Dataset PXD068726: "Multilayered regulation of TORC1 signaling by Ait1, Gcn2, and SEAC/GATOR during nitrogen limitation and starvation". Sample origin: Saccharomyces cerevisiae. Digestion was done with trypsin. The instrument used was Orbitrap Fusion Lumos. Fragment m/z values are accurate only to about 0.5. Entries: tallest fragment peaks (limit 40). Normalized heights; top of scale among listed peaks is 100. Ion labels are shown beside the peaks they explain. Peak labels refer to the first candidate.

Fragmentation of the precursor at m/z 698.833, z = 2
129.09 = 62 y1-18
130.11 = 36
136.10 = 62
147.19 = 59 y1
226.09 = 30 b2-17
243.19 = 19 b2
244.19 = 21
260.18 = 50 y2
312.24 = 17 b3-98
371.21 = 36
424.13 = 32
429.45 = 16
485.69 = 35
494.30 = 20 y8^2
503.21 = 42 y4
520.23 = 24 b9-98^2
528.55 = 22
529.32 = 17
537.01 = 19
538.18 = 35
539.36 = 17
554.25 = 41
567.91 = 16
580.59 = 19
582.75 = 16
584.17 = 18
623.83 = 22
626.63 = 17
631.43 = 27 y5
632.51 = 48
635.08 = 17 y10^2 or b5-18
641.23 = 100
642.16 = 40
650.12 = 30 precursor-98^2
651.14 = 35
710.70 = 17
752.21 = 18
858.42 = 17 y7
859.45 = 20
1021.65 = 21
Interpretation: QNS(+79.97)ENIKNELK
Confidence: 0.99
Modified residues: phosphorylation on S3
Formula: C54H94N17O24P
Matched intensity: 34%
From protein: Vacuolar protein sorting-associated protein IST1 (IST1, P53843)
Residues: 242-252
Taxon: Saccharomyces cerevisiae
Measured neutral mass: 1395.651 Da